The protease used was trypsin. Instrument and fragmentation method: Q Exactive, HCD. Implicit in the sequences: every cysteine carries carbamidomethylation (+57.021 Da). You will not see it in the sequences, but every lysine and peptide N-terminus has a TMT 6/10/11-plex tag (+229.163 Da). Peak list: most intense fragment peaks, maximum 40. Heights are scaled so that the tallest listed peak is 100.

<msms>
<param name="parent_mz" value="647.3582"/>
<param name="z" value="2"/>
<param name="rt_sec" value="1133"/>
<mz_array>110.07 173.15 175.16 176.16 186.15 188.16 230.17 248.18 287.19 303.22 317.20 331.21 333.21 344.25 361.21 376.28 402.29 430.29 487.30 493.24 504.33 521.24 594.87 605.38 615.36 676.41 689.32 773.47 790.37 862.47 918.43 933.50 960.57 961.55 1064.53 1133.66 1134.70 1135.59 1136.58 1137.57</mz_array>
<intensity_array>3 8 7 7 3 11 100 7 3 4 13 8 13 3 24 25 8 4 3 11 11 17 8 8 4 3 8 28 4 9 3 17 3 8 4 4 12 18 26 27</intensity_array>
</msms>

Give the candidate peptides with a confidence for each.
1) MCPATQK 99%

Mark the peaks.
376.28 = y1, 504.33 = y2, 605.38 = y3, 676.41 = y4, 773.47 = y5, 933.50 = y6, 361.21 = b1, 521.24 = b2, 689.32 = b4, 790.37 = b5, 918.43 = b6, 487.30 = y2-NH3, 333.21 = a1, 493.24 = a2, 230.17 = cleaved tag